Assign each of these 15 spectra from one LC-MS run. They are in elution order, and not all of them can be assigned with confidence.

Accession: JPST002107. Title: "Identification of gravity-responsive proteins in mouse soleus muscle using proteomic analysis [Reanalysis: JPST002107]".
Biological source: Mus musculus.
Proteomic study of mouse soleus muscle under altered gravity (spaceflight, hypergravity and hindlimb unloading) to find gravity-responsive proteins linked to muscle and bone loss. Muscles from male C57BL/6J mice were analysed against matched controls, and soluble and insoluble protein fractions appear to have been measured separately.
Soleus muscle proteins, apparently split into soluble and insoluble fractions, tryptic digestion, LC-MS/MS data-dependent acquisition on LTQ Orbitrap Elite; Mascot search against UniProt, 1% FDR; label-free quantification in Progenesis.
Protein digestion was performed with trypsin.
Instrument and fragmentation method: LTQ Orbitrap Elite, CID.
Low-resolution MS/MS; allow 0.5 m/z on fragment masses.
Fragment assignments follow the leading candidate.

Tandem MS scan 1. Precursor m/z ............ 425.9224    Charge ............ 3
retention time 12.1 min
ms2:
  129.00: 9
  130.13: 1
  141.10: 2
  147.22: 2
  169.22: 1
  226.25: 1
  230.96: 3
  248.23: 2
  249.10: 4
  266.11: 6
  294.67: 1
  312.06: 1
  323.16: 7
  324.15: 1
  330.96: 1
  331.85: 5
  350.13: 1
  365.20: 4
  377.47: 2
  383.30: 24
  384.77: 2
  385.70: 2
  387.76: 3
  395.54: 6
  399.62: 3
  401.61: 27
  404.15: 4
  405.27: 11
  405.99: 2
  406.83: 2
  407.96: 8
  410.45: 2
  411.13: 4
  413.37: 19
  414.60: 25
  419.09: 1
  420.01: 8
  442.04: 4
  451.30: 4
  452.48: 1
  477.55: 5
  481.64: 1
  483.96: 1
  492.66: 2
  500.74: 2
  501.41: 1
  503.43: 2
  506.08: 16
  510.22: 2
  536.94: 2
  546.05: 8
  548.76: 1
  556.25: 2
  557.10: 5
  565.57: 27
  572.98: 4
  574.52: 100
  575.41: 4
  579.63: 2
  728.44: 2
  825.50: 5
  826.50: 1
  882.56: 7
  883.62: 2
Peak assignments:
147.22 y1
404.15 y3
503.43 y4
825.50 y7
413.37 y7++
506.08 y8++
574.52 y9++
383.30 y9+++
266.11 b2
451.30 b3
323.16 b5++
500.74 b8++
129.00 y1-H2O
249.10 b2-NH3
565.57 b9++ or y9-H2O++
420.01 prec-H2O+++
452.48 b3 13C
826.50 y7 13C
Shortlist:
- KHK(+57.02)PPKVQEK, probability 70%

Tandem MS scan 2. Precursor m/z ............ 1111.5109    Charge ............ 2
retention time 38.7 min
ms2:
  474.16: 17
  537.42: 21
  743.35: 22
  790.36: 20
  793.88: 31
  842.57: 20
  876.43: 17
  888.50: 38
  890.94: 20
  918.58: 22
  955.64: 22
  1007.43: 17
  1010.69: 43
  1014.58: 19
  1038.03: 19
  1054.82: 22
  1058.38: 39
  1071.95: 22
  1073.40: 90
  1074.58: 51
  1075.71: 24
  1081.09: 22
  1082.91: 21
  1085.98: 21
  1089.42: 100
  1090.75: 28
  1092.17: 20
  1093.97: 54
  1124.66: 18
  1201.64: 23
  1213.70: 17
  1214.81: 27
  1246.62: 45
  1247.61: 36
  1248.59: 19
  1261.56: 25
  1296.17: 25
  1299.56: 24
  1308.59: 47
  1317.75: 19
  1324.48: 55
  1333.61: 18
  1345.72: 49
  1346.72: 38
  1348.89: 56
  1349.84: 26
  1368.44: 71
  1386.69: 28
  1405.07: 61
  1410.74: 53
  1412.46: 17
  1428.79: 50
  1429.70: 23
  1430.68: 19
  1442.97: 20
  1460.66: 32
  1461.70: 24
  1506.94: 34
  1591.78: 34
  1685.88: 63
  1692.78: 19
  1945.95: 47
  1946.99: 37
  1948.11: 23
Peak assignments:
888.50 y7
1246.62 y10
1345.72 y11
1460.66 y12
1591.78 y13
1692.78 y14
1054.82 y18++
876.43 b8
1333.61 b12
1461.70 b13
1945.95 b17
1038.03 b18++
743.35 b7-H2O or y6-NH3
1247.61 y10 13C
1346.72 y11 13C
1946.99 b17 13C
Shortlist:
- LAQESTMDVENDKQQLDEK selected as M+1, probability 75%
- LAQESTMDVEN(+0.98)DKQQLDEK, probability 10%
Taxon: Mus musculus

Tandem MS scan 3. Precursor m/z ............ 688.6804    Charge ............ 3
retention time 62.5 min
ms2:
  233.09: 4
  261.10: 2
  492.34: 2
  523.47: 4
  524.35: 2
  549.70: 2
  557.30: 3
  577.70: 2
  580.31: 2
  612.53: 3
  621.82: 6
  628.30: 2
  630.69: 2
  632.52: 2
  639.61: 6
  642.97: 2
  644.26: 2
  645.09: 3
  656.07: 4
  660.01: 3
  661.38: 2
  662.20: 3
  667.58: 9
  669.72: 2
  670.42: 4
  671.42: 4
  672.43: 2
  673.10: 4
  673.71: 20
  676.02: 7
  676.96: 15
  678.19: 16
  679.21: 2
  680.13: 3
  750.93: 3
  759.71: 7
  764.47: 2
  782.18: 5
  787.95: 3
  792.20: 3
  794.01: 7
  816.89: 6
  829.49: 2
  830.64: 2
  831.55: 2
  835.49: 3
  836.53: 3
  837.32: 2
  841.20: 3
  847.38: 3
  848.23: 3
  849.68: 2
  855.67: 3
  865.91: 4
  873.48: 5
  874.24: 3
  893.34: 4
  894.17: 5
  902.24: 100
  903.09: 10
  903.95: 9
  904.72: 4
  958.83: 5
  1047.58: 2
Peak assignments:
557.30 y10++
621.82 y11++
678.19 y12++
816.89 y14++
902.24 y16++
261.10 b2
667.58 b12++
Shortlist:
- FLGNNYLEEGPVGN(+0.98)DIRR, probability 65%

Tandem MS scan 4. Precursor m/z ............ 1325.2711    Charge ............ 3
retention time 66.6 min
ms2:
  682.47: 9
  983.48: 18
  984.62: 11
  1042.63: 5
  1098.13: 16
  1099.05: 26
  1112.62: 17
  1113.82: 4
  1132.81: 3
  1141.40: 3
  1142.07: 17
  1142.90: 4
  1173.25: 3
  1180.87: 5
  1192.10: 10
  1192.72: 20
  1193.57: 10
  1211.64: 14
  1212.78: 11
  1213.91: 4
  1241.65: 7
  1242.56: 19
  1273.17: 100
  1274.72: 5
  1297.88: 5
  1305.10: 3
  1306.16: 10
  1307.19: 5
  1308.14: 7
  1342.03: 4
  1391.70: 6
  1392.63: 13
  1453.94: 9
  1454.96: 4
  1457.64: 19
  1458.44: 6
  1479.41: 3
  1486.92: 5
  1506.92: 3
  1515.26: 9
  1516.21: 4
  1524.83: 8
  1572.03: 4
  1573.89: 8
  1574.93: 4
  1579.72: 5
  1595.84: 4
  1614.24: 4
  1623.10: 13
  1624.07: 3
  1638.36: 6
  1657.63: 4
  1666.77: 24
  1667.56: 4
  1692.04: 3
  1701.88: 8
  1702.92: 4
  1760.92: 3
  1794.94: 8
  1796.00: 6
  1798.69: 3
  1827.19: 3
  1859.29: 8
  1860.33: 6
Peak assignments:
682.47 y6
983.48 y9
1112.62 y10
1211.64 y11
1453.94 y13
1524.83 y14
1595.84 y15
1098.13 y21++
1192.10 y23++
1241.65 y24++
1306.16 y25++
1342.03 y26++
1392.63 y27++
1457.64 y28++
1515.26 y29++
1623.10 y31++
1701.88 y33++
1794.94 y35++
1859.29 y36++
984.62 y9 13C
1212.78 y11 13C
1454.96 y13 13C
Shortlist:
- QQEGEASSQDMTAQ(+0.98)VTSPSGKTEAAEIVEGEDSAYSVR, probability 70%
- QQEGEASSQDMTAQVTSPSGKTEAAEIVEGEDSAYSVR selected as M+1, probability 15%
The 1 Da shift has two readings: isotope or deamidation.
Taxon: Mus musculus

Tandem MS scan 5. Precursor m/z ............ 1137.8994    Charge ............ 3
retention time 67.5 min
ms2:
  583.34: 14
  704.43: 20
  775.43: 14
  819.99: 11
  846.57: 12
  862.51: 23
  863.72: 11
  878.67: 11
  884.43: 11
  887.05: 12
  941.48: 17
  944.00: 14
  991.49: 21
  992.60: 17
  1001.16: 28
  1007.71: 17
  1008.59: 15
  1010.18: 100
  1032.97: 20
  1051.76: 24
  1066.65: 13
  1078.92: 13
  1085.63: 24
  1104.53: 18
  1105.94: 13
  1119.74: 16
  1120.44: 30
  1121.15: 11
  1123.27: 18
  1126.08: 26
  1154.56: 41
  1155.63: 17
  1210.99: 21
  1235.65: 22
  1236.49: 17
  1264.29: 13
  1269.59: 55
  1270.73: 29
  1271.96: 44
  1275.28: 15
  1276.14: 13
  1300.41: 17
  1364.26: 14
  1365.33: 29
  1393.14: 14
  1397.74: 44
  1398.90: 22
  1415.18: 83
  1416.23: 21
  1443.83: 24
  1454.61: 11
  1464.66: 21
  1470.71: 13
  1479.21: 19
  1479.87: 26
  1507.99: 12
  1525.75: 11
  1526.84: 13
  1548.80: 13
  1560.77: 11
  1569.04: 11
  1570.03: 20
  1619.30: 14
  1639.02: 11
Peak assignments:
704.43 y6
775.43 y7
862.51 y8
991.49 y9
1154.56 y10
1269.59 y11
1397.74 y12
1525.75 y13
819.99 y14++
1300.41 y22++
1393.14 y23++
1443.83 y24++
884.43 b8
1104.53 b10
944.00 b16++
1570.03 b27++
1619.30 b28++
1120.44 b19-H2O++
1560.77 b27-H2O++
1155.63 y10 13C
1270.73 y11 13C
1398.90 y12 13C
1526.84 y13 13C
Shortlist:
- ASTHETWAYGK(+58.01)EQILLQKDYESASLTEVR, probability 65%

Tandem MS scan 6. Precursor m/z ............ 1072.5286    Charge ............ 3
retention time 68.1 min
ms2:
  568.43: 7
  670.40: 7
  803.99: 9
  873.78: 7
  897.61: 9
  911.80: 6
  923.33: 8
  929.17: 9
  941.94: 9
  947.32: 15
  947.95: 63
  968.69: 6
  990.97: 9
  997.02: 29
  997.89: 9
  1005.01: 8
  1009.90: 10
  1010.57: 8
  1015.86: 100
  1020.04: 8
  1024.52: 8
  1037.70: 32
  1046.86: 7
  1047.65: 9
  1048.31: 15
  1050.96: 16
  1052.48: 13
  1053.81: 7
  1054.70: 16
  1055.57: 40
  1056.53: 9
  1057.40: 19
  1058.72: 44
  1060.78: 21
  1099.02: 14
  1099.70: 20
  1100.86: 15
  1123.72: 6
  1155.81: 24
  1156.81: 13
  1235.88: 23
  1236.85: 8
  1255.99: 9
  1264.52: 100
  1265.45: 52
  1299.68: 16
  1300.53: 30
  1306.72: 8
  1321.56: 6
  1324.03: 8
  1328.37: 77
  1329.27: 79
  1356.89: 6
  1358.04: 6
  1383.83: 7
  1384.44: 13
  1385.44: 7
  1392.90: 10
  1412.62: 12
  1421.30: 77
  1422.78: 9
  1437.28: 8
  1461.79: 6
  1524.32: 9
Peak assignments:
568.43 y5
1058.72 y9
1356.89 y12
803.99 y14++
947.95 y17++
1005.01 y18++
1055.57 y19++
1099.02 y20++
1155.81 y21++
1235.88 y22++
1264.52 y23++
1328.37 y25++
1015.86 y29+++
1321.56 b14
1422.78 b15
873.78 b18++
1324.03 b26++
1299.68 y11 or y24++
1358.04 y12 13C
Shortlist:
- GIGFGQGAGC(+57.02)LSTDTGEHLGLQFQQSPKPAR selected as M+1, probability 80%

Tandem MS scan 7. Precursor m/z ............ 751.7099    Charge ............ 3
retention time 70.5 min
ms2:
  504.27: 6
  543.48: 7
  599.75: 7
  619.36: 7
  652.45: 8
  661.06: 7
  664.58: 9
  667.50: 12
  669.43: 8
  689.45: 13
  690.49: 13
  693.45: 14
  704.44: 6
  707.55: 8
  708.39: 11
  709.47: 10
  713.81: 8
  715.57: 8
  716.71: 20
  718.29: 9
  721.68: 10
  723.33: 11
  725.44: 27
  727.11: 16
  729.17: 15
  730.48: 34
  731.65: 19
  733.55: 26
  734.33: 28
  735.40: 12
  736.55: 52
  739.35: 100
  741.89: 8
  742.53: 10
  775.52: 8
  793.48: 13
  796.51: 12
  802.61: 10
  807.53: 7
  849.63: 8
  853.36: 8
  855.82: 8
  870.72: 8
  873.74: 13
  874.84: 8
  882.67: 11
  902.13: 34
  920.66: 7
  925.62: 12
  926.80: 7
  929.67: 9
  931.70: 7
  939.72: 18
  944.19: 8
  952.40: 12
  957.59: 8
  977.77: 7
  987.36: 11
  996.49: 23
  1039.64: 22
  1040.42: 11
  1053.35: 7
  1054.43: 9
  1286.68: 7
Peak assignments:
504.27 y4
667.50 y5
796.51 y6
925.62 y7
920.66 y15++
742.53 b6
543.48 b9++
664.58 b11++
729.17 b12++
793.48 b13++
939.72 b15++
1039.64 b17++
725.44 b6-NH3
926.80 y7 13C
Shortlist:
- QRQVTEITEIEEEYEISR selected as M+1, probability 99%
PTMs: none; Elemental formula: C95H154N26O37; Matched intensity: 20%; Taxon: Mus musculus

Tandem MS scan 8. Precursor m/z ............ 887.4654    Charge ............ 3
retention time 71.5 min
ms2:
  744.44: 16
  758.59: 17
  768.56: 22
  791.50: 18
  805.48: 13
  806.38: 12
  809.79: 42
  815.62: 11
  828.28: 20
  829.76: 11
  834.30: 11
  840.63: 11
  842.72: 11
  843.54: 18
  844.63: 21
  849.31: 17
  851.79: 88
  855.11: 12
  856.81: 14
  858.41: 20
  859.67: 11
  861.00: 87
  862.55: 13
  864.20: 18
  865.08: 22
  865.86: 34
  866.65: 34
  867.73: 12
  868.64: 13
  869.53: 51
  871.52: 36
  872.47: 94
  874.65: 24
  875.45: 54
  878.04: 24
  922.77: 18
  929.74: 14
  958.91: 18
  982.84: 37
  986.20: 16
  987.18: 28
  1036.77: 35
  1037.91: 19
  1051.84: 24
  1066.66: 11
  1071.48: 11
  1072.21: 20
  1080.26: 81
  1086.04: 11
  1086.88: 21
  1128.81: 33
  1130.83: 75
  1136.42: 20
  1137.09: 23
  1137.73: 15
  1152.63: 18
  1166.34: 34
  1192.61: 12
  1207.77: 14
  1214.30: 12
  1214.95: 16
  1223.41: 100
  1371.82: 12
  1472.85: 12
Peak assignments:
744.44 y6
843.54 y7
809.79 y14++
865.86 y15++
922.77 y16++
987.18 y17++
1051.84 y18++
1080.26 y19++
1130.83 y20++
1166.34 y21++
1223.41 y22++
851.79 b16++
1072.21 b20++
1128.81 b21++
1192.61 b22++
1152.63 b11-H2O
Shortlist:
- TLNATGEEIIQQSSKTDVNILQEK selected as M+1, probability 99%
PTMs: none; Elemental formula: C112H191N31O43; Matched intensity: 38%; Taxon: Mus musculus

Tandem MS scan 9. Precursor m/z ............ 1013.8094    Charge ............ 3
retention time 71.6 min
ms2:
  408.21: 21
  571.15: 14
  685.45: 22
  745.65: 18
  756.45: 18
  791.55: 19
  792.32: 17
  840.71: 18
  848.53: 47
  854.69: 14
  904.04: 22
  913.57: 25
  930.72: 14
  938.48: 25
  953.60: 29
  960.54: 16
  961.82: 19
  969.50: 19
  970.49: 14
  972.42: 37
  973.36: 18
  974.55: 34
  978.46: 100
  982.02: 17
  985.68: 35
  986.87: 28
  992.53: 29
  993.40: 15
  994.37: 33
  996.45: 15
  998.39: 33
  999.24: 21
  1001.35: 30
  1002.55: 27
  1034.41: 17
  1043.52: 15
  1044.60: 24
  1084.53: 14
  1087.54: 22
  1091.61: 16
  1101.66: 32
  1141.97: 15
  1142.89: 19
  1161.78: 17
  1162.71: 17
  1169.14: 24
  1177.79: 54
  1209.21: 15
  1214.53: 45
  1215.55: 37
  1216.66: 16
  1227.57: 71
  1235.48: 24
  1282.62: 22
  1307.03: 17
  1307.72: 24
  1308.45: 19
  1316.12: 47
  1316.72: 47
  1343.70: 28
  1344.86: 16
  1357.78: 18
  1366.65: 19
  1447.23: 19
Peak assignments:
408.21 y3
685.45 y5
756.45 y6
972.42 y8
1101.66 y9
1214.53 y10
1343.70 y11
1043.52 y18++
953.60 b8
1282.62 b11
848.53 b15++
969.50 b17++
1034.41 b18++
1091.61 b19++
1177.79 b21++
1316.12 b23++
1366.65 b24++
904.04 b16-H2O++
960.54 b17-H2O++
1357.78 b24-H2O++
973.36 y8 13C
1215.55 y10 13C
1344.86 y11 13C
Shortlist:
- LVC(+57.02)HENTVSLEVSNLELEDTANYTC(+57.02)K selected as M+1, probability 90%
PTMs: carbamidomethylation on C3 and carbamidomethylation on C25; Elemental formula: C127H204N34O48S2; Matched intensity: 38%; Taxon: Mus musculus

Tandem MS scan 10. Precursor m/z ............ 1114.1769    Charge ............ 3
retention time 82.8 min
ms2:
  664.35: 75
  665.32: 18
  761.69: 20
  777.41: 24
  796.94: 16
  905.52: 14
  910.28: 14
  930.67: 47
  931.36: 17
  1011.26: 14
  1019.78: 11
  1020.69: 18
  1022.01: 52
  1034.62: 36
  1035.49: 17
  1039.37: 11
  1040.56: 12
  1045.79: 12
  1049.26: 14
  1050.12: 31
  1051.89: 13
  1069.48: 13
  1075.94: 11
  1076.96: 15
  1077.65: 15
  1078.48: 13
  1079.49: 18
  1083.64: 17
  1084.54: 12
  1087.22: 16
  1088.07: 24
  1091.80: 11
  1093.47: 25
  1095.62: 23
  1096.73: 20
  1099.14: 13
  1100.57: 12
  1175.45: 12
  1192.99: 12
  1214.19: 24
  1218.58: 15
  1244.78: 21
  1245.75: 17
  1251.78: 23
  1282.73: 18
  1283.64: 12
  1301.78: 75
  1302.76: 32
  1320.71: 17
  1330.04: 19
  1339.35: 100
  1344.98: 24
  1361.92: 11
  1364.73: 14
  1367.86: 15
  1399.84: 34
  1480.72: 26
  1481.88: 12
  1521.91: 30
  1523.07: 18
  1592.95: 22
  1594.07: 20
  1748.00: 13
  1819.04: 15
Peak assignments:
664.35 y5
777.41 y6
905.52 y7
1034.62 y8
1244.78 y10
1301.78 y11
1521.91 y13
761.69 y13++
1592.95 y14
796.94 y14++
930.67 y17++
1075.94 y27+++
1077.65 b8
1320.71 b10
1480.72 b11
1748.00 b14
1819.04 b15
910.28 b15++
1088.07 b19-H2O++
665.32 y5 13C
1035.49 y8 13C
1245.75 y10 13C
1302.76 y11 13C
1481.88 b11 13C
1523.07 y13 13C
1594.07 y14 13C
Shortlist:
- DIC(+57.02)SKYFYDQC(+57.02)PAVAGYGPIEQLPDYNR selected as M+1, probability 80%
- DIC(+57.02)SKYFYDQ(+0.98)C(+57.02)PAVAGYGPIEQLPDYNR, probability 5%
The 1 Da shift has two readings: isotope or deamidation.
Taxon: Mus musculus

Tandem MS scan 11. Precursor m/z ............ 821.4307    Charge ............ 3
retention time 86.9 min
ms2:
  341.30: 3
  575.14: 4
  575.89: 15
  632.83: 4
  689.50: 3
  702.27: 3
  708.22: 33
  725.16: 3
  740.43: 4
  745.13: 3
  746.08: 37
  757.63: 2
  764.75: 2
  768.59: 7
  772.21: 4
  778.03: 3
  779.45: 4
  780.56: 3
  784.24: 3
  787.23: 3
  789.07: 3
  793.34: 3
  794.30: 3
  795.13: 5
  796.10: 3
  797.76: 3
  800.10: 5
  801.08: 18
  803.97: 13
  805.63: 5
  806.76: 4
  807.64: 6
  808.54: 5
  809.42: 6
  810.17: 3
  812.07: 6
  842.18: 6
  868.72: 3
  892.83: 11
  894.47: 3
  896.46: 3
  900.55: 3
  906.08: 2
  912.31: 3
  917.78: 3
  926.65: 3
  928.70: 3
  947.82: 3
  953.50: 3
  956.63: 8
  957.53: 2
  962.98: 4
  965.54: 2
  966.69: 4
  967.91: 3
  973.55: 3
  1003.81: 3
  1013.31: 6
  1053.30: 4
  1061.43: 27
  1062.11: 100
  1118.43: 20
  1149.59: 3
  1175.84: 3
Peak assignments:
1149.59 y9
632.83 y10++
689.50 y11++
892.83 y15++
956.63 y16++
1061.43 y18++
708.22 y18+++
1118.43 y19++
746.08 y19+++
341.30 b3
Shortlist:
- INLPIQTFSALN(+0.98)FRETSPEQR, probability 60%
- INLPIQTFSALNFRETSPEQ(+0.98)R, probability 35%
Too few site-determining ions to place the modification firmly.
Taxon: Mus musculus

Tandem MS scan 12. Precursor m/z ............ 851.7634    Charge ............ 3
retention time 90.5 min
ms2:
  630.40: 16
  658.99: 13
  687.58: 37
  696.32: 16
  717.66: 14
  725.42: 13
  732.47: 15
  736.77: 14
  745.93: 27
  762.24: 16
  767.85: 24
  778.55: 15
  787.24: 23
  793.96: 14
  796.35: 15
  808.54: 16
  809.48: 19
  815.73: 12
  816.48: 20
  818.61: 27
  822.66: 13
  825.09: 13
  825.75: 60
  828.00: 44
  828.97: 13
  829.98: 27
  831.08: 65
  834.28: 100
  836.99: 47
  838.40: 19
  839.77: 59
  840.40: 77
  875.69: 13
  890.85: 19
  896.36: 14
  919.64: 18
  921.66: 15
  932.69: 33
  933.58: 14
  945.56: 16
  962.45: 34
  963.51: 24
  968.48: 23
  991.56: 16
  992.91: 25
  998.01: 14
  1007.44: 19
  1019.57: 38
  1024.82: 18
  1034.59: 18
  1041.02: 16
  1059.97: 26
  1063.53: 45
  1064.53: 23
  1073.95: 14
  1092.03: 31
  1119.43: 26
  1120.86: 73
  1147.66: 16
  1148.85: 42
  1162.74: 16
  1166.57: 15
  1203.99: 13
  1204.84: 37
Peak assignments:
630.40 y5
962.45 y8
1063.53 y9
1162.74 y10
725.42 y12++
1148.85 y19++
991.56 b8
696.32 b11++
745.93 b12++
796.35 b13++
840.40 b14++
1147.66 b19++
963.51 y8 13C
1064.53 y9 13C
Shortlist:
- EKSEFKLELD(+57.02)DVTSNMEQIIK, probability 20%
- EKSEFKLELDD(+57.02)VTSNMEQIIK, probability 20%
- EKSEFK(+57.02)LELDDVTSNMEQIIK, probability 15%
Too few site-determining ions to place the modification firmly.

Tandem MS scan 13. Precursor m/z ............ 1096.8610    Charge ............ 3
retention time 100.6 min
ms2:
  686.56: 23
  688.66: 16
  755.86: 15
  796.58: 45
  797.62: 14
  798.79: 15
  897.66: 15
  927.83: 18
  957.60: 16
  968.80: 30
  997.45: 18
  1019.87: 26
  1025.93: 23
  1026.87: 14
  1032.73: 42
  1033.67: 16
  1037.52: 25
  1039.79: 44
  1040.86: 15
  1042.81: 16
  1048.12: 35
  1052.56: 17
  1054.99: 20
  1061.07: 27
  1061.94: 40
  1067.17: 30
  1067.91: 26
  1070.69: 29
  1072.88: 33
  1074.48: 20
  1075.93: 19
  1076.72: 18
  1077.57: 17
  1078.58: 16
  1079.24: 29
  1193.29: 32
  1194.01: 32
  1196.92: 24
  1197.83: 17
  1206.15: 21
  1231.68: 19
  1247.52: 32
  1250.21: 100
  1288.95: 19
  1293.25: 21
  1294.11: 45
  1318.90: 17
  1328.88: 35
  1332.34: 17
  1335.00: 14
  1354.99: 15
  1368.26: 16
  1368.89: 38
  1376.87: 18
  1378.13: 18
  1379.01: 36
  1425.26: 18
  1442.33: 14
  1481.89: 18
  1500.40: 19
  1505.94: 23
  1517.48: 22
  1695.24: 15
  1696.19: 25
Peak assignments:
796.58 y7
897.66 y8
968.80 y9
1039.79 y10
1379.01 y13
1193.29 y21++
1293.25 y23++
1328.88 y24++
1442.33 y26++
1695.24 b15
1500.40 b28++
686.56 b7-NH3
1288.95 b12-H2O
1040.86 y10 13C
Shortlist:
- GSLFQVASLQDC(+57.02)FLQQSEPLAATSTGDFNR selected as M+1, probability 45%

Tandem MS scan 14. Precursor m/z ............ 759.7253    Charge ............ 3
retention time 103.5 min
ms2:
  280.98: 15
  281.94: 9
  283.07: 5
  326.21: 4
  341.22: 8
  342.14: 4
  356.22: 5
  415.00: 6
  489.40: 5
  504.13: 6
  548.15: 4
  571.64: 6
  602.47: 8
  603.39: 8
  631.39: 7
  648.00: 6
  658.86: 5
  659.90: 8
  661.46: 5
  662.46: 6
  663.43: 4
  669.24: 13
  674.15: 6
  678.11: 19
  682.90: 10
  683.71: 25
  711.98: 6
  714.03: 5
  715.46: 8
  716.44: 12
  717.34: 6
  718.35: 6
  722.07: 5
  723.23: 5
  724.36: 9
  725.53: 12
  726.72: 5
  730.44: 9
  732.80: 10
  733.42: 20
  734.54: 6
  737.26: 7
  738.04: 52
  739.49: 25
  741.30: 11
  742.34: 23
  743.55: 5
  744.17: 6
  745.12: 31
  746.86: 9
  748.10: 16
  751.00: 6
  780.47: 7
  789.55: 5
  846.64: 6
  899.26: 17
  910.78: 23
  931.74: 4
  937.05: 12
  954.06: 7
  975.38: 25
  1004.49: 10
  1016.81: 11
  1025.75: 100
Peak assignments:
661.46 y5
789.55 y6
659.90 y11++
716.44 y12++
780.47 y14++
910.78 y16++
975.38 y17++
1025.75 y18++
718.35 b6
602.47 y10++ or b11++
745.12 y13++ or b14++
Shortlist:
- NLTEEMAGLDETIAKLTK(+43.01)EK, probability 55%
- NLTEEMAGLDETIAKLTKEK(+43.01), probability 15%
- NLTEEMAGLDETIAK(+43.01)LTKEK, probability 10%
Too few site-determining ions to place the modification firmly.

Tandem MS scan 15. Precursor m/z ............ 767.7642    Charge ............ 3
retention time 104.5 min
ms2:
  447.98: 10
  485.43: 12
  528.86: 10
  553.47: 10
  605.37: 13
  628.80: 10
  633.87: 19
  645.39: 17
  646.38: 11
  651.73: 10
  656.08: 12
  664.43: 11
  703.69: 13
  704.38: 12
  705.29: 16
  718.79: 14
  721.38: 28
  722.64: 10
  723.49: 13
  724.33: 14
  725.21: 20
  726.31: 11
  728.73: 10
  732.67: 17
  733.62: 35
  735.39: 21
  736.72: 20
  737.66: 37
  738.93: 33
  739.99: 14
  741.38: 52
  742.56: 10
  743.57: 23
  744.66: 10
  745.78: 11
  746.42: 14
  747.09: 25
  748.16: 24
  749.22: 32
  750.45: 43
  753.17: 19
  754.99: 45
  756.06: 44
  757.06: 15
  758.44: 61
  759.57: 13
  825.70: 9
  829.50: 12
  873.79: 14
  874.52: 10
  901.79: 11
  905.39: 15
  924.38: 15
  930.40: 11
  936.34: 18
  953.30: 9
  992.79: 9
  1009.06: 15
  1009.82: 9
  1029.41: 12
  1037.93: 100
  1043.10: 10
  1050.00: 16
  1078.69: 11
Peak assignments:
645.39 y5
758.44 y6
873.79 y15++
1037.93 y18++
759.57 y6 13C
Shortlist:
- VKNLTEEMAGLDEIIVK(+57.02)LTK, probability 30%
- VKNLTEEMAGLDEIIVKLTK(+57.02), probability 5%
Too few site-determining ions to place the modification firmly.